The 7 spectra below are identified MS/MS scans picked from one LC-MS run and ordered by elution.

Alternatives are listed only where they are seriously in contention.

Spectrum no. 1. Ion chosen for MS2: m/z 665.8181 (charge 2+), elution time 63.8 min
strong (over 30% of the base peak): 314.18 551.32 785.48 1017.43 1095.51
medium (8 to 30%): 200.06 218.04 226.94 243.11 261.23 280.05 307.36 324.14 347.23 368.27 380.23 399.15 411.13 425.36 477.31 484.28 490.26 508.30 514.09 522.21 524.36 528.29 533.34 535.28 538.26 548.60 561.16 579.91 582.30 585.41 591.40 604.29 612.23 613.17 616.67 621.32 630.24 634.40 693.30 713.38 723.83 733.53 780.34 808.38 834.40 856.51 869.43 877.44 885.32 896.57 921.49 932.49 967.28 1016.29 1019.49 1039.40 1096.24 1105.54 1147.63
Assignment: QPSPSTEAWEAK
Certainty: 90%
Mods: none; Bonds covered: 8 of 11; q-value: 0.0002; Residues the ladder does not order: Q1-P2, S3-P4, A11-K12
Peak labels: 218.04 y2, 347.23 y3, 533.34 y4, 604.29 y5, 733.53 y6, 780.34 b8-H2O, 834.40 y7, 921.49 y8, 1095.51 b10-H2O, 1105.54 y10

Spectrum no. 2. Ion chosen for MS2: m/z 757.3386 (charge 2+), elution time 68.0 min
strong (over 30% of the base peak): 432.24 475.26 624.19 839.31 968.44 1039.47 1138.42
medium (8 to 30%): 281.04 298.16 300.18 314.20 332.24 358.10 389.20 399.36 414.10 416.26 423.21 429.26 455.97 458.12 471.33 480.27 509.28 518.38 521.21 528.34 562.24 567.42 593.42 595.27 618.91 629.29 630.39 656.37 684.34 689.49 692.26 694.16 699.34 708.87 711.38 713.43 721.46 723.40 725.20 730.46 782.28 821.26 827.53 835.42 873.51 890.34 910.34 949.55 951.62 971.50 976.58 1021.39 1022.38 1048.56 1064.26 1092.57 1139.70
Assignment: EFVVAENTDSSC(cam)R
Certainty: 99%
Mods: carbamidomethylation on C12; Bonds covered: 8 of 12; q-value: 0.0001; Residues the ladder does not order: E1-V3, S11-R13
Peak labels: 358.10 b3-H2O, 475.26 b4, 509.28 y4, 528.34 b5-H2O, 624.19 y5, 725.20 y6, 821.26 y7-H2O, 839.31 y7, 890.34 b8, 968.44 y8, 1021.39 y9-H2O, 1022.38 y9-NH3, 1039.47 y9, 1092.57 b10, 1138.42 y10

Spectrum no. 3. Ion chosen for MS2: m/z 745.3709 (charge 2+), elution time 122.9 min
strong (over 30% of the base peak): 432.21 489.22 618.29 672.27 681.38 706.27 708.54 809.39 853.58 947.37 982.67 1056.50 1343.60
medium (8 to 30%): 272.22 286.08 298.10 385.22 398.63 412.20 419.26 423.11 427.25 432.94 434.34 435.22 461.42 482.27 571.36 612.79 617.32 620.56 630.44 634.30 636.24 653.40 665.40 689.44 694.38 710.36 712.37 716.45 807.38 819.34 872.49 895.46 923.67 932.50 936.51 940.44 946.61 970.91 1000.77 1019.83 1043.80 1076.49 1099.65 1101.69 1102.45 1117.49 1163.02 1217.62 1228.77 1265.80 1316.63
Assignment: LDVSEHPFMGMVK
Certainty: 98%
Mods: none; Bonds covered: 5 of 12; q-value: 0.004; Residues the ladder does not order: L1-E5, F8-M9, G10-V12
Peak labels: 434.34 y4, 653.40 a6, 672.27 b12++, 681.38 b6, 712.37 y6, 809.39 y7, 946.61 y8, 1056.50 b9, 1343.60 b12

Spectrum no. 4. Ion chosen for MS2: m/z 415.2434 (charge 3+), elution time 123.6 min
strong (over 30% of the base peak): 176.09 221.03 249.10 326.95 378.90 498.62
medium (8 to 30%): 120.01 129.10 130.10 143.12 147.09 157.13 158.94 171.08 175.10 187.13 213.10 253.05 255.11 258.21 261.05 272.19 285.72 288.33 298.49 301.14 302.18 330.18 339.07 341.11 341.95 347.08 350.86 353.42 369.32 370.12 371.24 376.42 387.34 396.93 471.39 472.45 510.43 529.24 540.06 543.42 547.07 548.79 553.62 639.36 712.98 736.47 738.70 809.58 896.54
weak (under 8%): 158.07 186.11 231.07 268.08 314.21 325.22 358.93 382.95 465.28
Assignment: FTVSAVEHIIK
Certainty: 99%
Mods: none; Bonds covered: 7 of 10; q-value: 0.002; Residues the ladder does not order: A5-V6, H8-I10
Peak labels: 120.01 immonium F, 129.10 y1-H2O, 130.10 y1-NH3, 147.09 y1, 221.03 a2, 231.07 b2-H2O, 249.10 b2, 330.18 b3-H2O, 358.93 b7-H2O++, 498.62 y9++, 510.43 y4, 548.79 y10++, 639.36 y5, 809.58 y7, 896.54 y8

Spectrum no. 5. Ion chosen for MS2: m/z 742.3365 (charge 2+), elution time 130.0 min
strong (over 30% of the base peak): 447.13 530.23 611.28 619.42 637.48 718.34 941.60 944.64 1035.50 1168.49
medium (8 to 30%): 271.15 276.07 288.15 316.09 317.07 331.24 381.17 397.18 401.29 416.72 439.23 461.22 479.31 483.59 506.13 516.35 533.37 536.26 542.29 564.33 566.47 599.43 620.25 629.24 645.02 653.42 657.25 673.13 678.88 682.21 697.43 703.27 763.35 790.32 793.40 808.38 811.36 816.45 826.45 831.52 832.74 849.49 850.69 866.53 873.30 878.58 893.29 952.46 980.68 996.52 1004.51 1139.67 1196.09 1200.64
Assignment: (ac)-TATPEMAEYC(cam)LR
Certainty: 98%
Mods: acetylation on the N-terminus and carbamidomethylation on C10; Bonds covered: 5 of 11; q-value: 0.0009; Residues the ladder does not order: T1-T3, A7-E8, Y9-R12
Peak labels: 271.15 y2-NH3, 288.15 y2 or a3, 316.09 b3, 536.26 y8++, 542.29 b5, 611.28 y4, 673.13 b6, 793.40 y6-H2O, 811.36 y6, 873.30 b8, 1168.49 y9

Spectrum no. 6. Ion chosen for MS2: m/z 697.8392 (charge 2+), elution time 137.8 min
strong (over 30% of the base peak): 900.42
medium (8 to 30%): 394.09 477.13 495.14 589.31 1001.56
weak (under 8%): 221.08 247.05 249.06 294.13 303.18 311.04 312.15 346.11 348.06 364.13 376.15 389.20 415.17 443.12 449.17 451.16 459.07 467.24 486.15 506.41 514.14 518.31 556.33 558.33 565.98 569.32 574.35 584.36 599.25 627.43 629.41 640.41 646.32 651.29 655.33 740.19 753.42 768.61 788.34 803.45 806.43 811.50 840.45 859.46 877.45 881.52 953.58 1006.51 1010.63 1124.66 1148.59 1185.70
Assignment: MDFTPLTAEVDR
Certainty: 99%
Mods: none; Bonds covered: 7 of 11; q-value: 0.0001; Residues the ladder does not order: M1-D2, L6-T7, V10-R12
Peak labels: 247.05 b2, 389.20 y3, 394.09 b3, 467.24 a4, 477.13 b4-H2O, 495.14 b4, 518.31 y4, 589.31 y5, 788.34 b7-H2O, 803.45 y7, 877.45 b8, 900.42 y8, 1001.56 y9, 1006.51 b9, 1148.59 y10

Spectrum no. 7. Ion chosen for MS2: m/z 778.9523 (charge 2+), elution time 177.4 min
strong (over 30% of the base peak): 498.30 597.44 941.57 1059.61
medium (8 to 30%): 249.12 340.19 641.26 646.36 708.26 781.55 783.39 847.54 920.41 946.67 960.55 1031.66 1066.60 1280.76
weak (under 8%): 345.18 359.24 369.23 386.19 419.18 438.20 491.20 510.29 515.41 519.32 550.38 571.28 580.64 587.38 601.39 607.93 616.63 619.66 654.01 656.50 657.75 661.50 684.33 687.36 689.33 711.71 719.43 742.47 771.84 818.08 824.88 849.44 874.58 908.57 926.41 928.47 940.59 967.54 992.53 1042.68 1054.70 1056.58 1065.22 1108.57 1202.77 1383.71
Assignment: YLPEIC(cam)ALVPLIR
Certainty: 99%
Mods: carbamidomethylation on C6; Bonds covered: 7 of 12; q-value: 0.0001; Residues the ladder does not order: Y1-L2, P3-E4, P10-R13
Peak labels: 249.12 a2, 498.30 y4, 597.44 y5, 641.26 y11++, 781.55 y7, 847.54 b7, 941.57 y8, 960.55 b8, 1031.66 a9, 1054.70 y9, 1059.61 b9, 1280.76 y11

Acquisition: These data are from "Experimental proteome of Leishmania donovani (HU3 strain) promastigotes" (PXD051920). The sample was sourced from Leishmania donovani. Mid-log promastigotes lysed in SDS/urea buffer; S-Trap trypsin digestion or short-run SDS-PAGE in-gel digestion with trypsin or chymotrypsin; C18 desalting; nanoLC (180 min gradient, C18) on LTQ-Orbitrap Velos Pro, top-20 DDA with dynamic exclusion. Recorded for this sample: strain: HU3; material: promastigote cells; time: mid-logarithmic growth phase; medium: RPMI with 10% fetal bovine serum and hemin. The protease here was trypsin. Analysis was carried out on LTQ Orbitrap Velos. Fragment m/z values are accurate only to about 0.5.